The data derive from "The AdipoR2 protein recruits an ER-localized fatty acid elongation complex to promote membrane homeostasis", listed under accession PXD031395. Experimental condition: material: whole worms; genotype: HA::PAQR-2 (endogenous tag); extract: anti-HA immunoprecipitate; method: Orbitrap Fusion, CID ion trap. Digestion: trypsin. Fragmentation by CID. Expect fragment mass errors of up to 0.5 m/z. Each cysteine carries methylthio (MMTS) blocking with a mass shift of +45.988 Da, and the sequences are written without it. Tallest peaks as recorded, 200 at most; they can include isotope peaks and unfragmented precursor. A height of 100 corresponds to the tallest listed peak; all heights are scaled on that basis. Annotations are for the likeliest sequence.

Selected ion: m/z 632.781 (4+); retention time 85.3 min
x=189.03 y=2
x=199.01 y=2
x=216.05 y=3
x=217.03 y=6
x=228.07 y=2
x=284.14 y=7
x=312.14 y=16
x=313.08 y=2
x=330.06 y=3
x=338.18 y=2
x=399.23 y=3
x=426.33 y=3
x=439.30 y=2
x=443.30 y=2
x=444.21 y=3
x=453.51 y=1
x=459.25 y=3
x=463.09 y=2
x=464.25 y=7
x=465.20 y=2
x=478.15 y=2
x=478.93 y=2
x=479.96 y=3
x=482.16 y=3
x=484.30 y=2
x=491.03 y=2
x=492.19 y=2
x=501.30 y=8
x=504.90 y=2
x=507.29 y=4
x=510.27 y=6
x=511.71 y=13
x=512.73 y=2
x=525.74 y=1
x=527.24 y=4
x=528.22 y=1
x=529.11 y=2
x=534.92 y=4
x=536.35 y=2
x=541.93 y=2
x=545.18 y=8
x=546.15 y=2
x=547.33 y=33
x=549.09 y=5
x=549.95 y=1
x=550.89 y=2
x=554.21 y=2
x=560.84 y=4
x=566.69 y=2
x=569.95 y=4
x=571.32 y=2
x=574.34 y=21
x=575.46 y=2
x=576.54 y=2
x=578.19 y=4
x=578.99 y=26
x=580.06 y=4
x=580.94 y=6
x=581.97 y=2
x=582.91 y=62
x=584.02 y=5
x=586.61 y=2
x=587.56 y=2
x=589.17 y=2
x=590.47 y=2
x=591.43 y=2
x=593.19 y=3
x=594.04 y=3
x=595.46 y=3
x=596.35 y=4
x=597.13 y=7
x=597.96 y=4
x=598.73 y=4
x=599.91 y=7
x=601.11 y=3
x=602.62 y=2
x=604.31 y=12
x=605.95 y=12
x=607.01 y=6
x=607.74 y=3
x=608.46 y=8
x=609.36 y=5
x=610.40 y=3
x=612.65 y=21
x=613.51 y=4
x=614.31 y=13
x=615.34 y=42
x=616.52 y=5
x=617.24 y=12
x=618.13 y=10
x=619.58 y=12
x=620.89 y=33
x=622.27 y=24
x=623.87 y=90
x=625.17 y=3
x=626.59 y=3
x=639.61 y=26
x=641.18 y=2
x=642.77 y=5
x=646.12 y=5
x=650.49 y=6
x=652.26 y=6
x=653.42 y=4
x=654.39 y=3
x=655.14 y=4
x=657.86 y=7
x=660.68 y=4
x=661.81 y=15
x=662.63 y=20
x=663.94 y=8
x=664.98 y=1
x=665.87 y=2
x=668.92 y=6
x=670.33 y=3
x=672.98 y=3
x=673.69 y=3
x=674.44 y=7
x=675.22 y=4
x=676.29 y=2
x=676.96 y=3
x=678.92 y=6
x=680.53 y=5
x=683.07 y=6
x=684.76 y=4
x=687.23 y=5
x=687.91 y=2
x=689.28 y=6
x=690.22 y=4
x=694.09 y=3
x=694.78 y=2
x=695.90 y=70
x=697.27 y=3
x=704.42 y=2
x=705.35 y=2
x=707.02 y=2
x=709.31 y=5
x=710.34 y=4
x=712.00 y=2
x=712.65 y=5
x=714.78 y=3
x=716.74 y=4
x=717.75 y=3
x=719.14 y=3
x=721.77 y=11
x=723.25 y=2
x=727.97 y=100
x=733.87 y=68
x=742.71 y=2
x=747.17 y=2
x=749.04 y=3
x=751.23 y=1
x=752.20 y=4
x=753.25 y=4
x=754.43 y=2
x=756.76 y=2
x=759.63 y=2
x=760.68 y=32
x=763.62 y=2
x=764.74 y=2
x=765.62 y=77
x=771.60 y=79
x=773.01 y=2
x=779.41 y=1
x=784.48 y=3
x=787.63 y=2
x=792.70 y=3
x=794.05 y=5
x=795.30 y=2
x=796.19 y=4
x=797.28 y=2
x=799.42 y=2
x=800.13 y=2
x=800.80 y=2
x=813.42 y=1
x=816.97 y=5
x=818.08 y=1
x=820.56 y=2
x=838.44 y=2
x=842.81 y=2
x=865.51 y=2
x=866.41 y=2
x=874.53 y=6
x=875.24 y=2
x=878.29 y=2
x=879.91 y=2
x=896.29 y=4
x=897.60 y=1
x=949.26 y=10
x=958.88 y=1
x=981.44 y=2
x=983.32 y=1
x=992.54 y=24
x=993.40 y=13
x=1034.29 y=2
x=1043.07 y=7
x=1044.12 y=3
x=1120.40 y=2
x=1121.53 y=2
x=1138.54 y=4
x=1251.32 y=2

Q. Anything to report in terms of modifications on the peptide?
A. No, none.

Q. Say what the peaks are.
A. y2 312.14, y3 459.25, y7++ 511.71, y8++ 547.33, y9++ 582.91, y10++ 639.61, y12++ 760.68, y15++ 949.26, y16++ 992.54, y18+++ 733.87, y19+++ 771.60, b2 217.03, b4 444.21, b8 896.29, b10 1138.54, b6-H2O 614.31, b6-NH3 615.34, b11-H2O++ 617.24, a6 604.31, y11++ or y17+++ 695.90, b6-NH3 13C 616.52

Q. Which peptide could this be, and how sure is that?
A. DTINTSCDIELLAACREEFHR
Assignment confidence: 99%